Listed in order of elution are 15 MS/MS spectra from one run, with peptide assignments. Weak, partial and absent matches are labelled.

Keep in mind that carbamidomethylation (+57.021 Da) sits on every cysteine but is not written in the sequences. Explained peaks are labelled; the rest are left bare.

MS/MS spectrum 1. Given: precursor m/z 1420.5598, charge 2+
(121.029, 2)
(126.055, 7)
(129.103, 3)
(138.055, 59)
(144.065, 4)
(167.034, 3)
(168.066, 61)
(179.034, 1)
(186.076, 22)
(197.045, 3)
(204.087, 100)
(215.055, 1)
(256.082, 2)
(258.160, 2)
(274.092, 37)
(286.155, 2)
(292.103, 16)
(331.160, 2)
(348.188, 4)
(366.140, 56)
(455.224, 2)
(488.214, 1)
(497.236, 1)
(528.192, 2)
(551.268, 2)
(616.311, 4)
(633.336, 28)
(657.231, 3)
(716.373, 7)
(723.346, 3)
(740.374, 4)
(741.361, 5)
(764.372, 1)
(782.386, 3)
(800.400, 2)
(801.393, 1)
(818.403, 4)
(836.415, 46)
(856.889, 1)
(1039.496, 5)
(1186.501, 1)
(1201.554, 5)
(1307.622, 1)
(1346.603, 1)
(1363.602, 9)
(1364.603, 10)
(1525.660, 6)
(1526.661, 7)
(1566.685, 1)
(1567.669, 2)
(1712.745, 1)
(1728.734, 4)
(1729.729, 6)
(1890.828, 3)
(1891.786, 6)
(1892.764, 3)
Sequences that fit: unassigned

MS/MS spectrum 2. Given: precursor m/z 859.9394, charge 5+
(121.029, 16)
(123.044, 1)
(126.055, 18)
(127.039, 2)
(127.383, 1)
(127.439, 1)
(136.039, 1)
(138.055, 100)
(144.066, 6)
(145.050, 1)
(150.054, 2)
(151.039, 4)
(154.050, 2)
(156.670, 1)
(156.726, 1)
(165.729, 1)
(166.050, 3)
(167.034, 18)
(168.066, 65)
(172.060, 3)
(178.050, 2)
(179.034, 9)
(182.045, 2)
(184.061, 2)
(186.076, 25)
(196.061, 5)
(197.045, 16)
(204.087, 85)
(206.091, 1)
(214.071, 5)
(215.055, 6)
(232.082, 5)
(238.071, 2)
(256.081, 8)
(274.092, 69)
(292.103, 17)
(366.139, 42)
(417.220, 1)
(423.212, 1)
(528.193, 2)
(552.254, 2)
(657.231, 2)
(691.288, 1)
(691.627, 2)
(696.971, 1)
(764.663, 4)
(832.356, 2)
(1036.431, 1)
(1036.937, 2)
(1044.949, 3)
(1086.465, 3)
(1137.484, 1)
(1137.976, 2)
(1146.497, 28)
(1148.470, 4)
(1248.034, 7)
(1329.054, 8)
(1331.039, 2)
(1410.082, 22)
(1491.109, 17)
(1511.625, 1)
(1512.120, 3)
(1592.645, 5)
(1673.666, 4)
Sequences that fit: no peptide assigned

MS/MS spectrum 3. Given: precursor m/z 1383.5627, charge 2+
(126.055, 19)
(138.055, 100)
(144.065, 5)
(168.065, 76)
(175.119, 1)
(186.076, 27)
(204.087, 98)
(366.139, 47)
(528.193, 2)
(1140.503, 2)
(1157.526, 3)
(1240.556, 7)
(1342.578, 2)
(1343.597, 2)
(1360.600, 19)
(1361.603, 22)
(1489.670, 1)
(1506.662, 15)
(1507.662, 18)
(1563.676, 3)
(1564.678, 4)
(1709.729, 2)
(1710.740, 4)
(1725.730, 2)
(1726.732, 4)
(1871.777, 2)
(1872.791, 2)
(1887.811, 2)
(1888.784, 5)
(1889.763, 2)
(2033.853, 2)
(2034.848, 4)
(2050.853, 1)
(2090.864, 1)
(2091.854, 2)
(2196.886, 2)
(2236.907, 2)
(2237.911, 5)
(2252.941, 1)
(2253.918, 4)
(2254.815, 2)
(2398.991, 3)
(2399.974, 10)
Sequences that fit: no peptide assigned

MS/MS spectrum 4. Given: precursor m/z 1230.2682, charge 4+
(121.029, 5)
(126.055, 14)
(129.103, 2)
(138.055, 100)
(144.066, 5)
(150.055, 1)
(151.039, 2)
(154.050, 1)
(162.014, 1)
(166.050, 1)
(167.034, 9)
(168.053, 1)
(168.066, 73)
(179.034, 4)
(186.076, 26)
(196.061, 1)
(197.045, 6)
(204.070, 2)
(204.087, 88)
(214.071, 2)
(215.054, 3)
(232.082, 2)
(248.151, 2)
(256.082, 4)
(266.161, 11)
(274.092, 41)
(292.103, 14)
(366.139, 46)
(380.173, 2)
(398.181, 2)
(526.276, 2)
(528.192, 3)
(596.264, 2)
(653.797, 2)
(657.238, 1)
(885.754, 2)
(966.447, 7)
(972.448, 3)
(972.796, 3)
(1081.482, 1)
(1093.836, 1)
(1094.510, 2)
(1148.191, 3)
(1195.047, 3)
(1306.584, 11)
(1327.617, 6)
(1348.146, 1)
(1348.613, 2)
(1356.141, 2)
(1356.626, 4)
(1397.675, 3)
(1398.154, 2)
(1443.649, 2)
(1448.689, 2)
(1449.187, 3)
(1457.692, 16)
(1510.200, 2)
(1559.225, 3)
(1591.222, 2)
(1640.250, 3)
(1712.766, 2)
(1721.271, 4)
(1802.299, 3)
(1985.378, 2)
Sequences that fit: unknown

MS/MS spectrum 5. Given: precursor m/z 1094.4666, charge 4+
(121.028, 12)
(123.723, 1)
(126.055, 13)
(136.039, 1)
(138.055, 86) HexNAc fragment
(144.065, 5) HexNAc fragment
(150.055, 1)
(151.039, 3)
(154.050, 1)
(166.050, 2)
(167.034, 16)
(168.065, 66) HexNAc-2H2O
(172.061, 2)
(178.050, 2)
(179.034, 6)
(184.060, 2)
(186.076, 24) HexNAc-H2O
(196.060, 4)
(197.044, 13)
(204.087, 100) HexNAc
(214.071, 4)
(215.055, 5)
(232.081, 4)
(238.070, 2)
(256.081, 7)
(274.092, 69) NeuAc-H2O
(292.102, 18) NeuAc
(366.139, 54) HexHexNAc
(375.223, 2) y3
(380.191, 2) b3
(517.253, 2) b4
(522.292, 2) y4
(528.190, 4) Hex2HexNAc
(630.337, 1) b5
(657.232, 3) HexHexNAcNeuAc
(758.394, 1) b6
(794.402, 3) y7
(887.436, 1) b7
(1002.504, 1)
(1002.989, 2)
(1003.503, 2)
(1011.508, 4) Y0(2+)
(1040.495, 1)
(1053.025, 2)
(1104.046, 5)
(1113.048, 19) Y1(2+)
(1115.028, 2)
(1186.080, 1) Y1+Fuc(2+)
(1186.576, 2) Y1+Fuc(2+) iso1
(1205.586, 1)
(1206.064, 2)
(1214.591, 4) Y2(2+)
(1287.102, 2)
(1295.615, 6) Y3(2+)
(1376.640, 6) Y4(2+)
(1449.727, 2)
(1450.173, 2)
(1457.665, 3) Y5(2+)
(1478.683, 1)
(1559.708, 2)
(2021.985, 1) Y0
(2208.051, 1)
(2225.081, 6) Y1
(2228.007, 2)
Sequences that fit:
1) ELHHLQEQN(HexNAc4Hex5Fuc1NeuAc2)VSNAFLDK isolated at M+2, probable

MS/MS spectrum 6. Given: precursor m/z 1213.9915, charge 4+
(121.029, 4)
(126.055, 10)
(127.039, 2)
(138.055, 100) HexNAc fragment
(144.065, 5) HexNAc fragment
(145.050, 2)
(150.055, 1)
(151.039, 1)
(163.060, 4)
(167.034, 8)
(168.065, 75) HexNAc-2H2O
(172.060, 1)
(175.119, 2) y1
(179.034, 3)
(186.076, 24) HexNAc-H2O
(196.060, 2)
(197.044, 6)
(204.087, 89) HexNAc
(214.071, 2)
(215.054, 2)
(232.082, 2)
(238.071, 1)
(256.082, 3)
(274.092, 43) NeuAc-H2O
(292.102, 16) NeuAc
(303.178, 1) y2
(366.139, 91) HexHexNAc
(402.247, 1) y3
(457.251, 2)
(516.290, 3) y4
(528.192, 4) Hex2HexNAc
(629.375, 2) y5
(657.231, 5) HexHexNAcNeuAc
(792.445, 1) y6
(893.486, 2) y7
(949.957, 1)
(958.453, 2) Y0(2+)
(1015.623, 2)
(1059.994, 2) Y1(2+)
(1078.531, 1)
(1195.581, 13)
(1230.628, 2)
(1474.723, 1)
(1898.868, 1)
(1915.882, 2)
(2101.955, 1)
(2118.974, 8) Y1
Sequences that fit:
1) QDQCIYN(HexNAc6Hex7NeuAc2)TTYLNVQR isolated at M+2, probable

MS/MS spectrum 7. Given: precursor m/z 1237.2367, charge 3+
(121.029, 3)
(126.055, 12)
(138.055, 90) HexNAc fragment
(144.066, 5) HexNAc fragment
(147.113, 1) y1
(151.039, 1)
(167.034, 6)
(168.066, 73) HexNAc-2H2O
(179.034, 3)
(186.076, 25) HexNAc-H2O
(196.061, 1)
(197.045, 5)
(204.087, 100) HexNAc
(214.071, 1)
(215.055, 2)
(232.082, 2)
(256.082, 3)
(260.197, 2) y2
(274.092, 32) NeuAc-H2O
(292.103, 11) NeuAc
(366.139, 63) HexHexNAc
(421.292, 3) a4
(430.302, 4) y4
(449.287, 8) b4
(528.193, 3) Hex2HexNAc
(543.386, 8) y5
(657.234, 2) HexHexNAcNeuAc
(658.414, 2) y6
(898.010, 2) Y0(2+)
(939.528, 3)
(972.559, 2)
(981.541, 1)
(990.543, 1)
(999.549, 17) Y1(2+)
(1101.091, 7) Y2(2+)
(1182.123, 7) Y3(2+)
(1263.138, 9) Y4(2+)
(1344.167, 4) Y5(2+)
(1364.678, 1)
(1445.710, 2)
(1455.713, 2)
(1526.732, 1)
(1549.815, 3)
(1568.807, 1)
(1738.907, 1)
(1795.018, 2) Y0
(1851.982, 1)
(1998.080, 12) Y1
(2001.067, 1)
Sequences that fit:
1) VVLHPN(HexNAc4Hex5NeuAc1)YSQVDIGLIK isolated at M+1, probable

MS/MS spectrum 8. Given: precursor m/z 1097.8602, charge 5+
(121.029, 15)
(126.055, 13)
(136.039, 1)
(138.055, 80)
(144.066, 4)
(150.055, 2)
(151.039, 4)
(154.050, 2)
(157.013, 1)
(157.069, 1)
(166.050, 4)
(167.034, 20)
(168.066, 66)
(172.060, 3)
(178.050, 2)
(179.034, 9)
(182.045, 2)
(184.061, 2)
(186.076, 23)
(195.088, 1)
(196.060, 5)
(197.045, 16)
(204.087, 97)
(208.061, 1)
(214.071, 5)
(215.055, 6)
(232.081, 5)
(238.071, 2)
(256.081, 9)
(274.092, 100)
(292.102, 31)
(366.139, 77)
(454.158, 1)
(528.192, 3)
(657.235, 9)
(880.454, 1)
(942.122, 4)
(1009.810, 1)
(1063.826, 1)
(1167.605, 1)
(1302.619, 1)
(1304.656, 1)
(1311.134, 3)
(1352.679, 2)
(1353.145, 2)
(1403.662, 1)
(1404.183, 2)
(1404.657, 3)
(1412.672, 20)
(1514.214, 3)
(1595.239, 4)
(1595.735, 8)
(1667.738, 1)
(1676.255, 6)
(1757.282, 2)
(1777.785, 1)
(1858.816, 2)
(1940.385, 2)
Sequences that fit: no peptide assigned

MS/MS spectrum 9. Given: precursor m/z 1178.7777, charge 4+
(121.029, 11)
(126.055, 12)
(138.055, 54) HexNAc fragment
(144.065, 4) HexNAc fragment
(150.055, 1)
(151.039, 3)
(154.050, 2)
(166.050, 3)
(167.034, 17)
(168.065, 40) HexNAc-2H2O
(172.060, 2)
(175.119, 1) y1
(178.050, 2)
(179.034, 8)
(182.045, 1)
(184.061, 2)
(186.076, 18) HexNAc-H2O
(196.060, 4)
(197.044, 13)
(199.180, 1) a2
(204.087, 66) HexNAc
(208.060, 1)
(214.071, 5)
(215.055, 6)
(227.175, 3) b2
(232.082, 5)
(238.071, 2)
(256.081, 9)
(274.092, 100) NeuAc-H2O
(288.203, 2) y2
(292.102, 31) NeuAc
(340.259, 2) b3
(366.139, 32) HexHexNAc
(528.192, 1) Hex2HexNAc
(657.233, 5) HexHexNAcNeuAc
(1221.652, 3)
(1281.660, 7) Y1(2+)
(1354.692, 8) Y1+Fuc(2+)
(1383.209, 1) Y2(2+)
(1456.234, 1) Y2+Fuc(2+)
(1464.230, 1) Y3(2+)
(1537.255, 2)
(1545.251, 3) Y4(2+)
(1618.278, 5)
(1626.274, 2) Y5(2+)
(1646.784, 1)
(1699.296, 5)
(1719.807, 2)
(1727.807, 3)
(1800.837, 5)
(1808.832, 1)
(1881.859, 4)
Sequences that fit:
1) ILILPSVTRN(HexNAc4Hex5Fuc1NeuAc2)ETGPYQCEIR isolated at M+2, probable

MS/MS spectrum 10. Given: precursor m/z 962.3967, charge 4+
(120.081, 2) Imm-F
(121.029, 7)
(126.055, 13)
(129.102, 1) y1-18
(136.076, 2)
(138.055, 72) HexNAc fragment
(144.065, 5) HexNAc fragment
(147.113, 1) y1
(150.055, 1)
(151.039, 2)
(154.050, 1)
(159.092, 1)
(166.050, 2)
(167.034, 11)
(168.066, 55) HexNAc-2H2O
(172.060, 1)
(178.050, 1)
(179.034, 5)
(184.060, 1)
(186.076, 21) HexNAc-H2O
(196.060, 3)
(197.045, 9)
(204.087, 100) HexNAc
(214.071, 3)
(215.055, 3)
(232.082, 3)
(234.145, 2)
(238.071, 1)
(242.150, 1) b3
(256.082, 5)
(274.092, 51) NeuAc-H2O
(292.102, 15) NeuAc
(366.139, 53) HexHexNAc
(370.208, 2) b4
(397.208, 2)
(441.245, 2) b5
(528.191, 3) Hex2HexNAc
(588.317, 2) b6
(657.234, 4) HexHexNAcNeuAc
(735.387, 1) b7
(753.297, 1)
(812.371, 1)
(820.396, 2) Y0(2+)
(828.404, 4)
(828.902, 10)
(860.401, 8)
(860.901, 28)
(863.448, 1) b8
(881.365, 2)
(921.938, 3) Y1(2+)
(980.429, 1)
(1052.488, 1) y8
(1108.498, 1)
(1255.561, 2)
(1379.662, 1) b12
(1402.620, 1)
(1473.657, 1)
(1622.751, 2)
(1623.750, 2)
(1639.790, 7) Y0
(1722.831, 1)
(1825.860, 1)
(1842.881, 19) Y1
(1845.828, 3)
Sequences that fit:
1) AGLQAFFQVQECN(HexNAc4Hex5NeuAc2)K isolated at M+2, probable

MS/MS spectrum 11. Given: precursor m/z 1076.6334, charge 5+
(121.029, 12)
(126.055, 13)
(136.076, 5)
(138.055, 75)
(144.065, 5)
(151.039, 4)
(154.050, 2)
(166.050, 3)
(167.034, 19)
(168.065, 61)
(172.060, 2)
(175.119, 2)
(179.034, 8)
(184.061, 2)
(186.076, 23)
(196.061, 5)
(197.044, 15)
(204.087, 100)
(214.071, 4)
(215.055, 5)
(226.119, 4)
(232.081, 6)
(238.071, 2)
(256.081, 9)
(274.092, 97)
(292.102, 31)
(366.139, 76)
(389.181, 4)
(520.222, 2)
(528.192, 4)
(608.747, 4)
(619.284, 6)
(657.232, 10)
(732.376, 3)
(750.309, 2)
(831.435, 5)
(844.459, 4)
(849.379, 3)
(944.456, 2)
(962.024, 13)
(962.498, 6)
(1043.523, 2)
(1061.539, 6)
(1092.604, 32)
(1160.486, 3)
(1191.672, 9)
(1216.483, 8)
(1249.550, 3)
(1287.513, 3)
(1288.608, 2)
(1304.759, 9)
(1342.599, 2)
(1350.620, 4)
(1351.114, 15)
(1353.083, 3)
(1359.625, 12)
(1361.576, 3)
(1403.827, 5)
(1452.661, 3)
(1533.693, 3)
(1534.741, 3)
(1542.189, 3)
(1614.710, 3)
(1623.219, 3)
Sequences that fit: no peptide assigned

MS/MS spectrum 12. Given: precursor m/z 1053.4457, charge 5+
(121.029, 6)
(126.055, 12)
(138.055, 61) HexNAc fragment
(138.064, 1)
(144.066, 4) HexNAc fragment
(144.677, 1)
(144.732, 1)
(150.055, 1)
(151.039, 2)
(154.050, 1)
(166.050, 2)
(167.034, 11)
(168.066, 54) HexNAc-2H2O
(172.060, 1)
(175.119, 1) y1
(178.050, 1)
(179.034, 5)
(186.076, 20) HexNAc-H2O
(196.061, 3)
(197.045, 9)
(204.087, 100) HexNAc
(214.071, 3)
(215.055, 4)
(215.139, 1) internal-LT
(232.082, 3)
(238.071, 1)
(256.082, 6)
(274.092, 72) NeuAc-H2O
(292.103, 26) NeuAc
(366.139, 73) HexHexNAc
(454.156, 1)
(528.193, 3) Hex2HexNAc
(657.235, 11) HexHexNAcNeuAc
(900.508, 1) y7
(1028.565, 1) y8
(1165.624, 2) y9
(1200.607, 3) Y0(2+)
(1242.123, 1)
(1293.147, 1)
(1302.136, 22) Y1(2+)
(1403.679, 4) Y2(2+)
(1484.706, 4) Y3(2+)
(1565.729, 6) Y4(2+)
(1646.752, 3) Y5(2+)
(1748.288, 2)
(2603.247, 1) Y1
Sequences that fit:
1) FN(HexNAc5Hex6NeuAc3)LTETSEAEIHQSFQHLLR isolated at M+2, probable

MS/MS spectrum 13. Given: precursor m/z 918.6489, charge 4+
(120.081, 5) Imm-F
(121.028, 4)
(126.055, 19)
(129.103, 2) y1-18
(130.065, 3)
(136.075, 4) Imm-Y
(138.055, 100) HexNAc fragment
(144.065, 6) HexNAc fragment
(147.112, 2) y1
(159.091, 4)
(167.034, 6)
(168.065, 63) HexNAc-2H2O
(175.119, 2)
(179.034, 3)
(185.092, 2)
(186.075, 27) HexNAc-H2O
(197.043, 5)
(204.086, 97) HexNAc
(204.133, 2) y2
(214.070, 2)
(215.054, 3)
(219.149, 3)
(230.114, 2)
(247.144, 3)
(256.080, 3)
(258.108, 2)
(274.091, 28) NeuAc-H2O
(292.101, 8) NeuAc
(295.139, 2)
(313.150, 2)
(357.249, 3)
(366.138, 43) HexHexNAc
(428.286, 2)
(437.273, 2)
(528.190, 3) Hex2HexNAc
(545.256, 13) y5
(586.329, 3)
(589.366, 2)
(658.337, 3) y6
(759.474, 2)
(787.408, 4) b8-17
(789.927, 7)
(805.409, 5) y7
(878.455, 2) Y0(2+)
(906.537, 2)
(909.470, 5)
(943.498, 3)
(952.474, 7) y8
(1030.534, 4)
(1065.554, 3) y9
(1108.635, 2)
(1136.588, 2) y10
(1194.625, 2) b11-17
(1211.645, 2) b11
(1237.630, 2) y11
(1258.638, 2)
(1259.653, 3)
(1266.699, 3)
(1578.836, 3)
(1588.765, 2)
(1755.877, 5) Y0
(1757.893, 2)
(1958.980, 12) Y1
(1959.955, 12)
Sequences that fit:
1) YLGN(HexNAc4Hex5NeuAc1)ATAIFFLPDEGK isolated at M+2, probable

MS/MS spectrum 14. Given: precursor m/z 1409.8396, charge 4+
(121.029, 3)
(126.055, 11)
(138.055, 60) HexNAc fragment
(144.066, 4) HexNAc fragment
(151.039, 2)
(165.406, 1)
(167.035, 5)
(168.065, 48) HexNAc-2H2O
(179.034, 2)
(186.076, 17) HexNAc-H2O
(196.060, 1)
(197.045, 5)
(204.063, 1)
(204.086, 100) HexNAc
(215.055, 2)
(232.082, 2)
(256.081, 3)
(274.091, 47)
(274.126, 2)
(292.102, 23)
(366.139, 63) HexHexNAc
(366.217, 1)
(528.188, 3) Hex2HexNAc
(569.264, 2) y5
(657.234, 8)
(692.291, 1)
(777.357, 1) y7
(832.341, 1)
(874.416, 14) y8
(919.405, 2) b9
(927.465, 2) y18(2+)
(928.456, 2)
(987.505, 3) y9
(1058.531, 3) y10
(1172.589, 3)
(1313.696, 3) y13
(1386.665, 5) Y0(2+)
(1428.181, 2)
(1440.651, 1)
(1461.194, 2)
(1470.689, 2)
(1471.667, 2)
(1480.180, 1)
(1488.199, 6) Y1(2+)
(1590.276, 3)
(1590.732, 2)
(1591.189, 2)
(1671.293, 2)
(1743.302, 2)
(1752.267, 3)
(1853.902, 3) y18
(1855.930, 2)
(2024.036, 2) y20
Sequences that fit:
1) NISDGFDGIPDNVDAALALPAHSYSGR carrying about 2864 Da of N-glycan of unsettled composition, probable

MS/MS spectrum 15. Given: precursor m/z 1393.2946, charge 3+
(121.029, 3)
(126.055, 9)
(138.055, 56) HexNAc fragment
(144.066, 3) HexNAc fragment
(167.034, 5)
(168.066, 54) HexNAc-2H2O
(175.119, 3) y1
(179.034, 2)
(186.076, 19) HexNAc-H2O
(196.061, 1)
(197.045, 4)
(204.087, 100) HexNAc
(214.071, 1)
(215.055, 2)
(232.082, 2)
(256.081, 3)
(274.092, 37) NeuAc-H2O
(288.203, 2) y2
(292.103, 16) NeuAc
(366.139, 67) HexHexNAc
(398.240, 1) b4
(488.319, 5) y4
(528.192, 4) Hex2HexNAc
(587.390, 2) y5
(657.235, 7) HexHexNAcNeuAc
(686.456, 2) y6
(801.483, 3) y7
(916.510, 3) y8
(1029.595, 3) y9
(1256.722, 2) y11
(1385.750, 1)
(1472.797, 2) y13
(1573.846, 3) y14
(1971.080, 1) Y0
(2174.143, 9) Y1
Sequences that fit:
1) AVN(HexNAc4Hex5NeuAc2)ITSENLIDDVVSLIR isolated at M+2, probable

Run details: Sample origin: Homo sapiens. Sample details: material: serum; clinical group: HLA-conferred type 1 diabetes risk; time: time of delivery. Proteins were subjected to digestion with trypsin. For these measurements the instrument was Q Exactive HF and fragmentation was done by HCD.